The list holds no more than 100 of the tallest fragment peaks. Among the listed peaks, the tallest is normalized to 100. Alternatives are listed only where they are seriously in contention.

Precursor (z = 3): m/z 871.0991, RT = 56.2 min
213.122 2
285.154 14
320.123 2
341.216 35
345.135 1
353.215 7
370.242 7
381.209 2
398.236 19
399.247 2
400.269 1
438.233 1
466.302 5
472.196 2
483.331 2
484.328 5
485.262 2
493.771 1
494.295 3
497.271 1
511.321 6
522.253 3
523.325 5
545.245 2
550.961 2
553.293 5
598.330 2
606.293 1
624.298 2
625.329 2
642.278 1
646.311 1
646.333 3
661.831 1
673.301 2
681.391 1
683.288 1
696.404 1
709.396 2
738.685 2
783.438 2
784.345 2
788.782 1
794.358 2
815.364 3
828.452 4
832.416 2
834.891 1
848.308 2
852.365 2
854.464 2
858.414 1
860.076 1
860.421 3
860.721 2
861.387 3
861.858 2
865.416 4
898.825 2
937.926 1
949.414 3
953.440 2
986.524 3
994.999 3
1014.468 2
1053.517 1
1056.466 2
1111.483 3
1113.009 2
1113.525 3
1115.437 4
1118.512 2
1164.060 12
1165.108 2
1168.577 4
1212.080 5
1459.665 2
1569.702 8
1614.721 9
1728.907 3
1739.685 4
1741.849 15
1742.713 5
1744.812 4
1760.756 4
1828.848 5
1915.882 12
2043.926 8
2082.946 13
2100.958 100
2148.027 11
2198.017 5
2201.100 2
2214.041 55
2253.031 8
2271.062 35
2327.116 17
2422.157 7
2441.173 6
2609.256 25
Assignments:
* 341.216 = y3
* 553.293 = y5
* 681.391 = y6
* 828.452 = y7
* 986.524 = y9
* 493.771 = y9++
* 1614.721 = y14
* 1828.848 = y16
* 1915.882 = y17
* 2043.926 = y18
* 2100.958 = y19
* 2214.041 = y20
* 2327.116 = y21
* 1164.060 = y21++
* 2441.173 = y22
* 285.154 = b3
* 398.236 = b4
* 511.321 = b5
* 696.404 = b7
* 783.438 = b8
* 2271.062 = b21
* 438.233 = y4-H2O
* 485.262 = y9-NH3++
* 1459.665 = y13-H2O
* 2082.946 = y19-H2O
* 1212.080 = y22-H2O++
* 381.209 = b4-NH3
* 494.295 = b5-NH3
* 2253.031 = b21-H2O
* 370.242 = a4
* 483.331 = a5
* 865.416 = parent-NH3+++
Assignment: GLNLIGQSTLHC[+57.0215]SEDGTFKPDPPK (very high)
Modified residues: carbamidomethylation on C12
Calculated monoisotopic mass: 2610.2748 Da
Order taken from the database: G1-L2, T9-L10, H11-D15, G16-T17, P20-D21, P22-K24

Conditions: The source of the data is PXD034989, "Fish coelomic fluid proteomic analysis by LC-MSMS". The study characterises the proteome of rainbow trout coelomic fluid and looks for proteins that explain why salmonid eggs stay viable after ovulation. Coelomic fluid from three salmonid species was compared with ovarian fluid from non-salmonid fishes. Rainbow trout coelomic fluid was also fractionated by gel filtration and anion exchange, and the fractions that preserved egg viability were analysed. Protease: trypsin. Spectra from timsTOF Pro.